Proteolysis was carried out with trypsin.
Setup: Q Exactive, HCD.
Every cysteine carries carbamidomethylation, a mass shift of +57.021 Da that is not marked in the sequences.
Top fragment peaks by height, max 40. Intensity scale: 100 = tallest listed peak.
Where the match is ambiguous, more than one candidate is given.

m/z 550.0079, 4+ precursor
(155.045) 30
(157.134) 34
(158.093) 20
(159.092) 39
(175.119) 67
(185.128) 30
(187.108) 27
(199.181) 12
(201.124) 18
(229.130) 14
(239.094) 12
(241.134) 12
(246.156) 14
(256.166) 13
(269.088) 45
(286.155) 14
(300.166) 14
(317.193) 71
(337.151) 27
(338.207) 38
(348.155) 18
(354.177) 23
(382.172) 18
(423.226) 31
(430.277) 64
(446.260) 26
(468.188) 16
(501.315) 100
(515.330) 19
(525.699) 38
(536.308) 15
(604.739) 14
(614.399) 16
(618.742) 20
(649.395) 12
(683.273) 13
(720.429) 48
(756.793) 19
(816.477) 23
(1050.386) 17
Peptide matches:
#1 DPDHAFDHDWFEAIALAAR: almost certain
Modified residues: none | Elemental formula: C100H137N27O30 | Monoisotopic mass: 2196.0025 Da | Explained intensity: 58% | Observed mass: 2196.002 Da | Order not shown by the fragments: D1-F6, D7-H8, F11-E12
Annotated peaks:
(155.045) 30 <unassigned>
(157.134) 34 <AI-CO internal>
(158.093) 20 <y_1-NH3>
(159.092) 39 <W immonium>
(175.119) 67 <y_1>
(185.128) 30 <AI internal>
(187.108) 27 <unassigned>
(199.181) 12 <unassigned>
(201.124) 18 <unassigned>
(229.130) 14 <y_2-NH3>
(239.094) 12 <unassigned>
(241.134) 12 <unassigned>
(246.156) 14 <y_2>
(256.166) 13 <AIA internal>
(269.088) 45 <unassigned>
(286.155) 14 <unassigned>
(300.166) 14 <y_3-NH3>
(317.193) 71 <y_3>
(337.151) 27 <unassigned>
(338.207) 38 <unassigned>
(348.155) 18 <FEA internal>
(354.177) 23 <unassigned>
(382.172) 18 <unassigned>
(423.226) 31 <unassigned>
(430.277) 64 <y_4>
(446.260) 26 <unassigned>
(468.188) 16 <b_8^2+>
(501.315) 100 <y_5>
(515.330) 19 <unassigned>
(525.699) 38 <b_9^2+>
(536.308) 15 <unassigned>
(604.739) 14 <unassigned>
(614.399) 16 <y_6>
(618.742) 20 <b_10^2+>
(649.395) 12 <unassigned>
(683.273) 13 <b_6>
(720.429) 48 <unassigned>
(756.793) 19 <b_12^2+>
(816.477) 23 <unassigned>
(1050.386) 17 <b_9>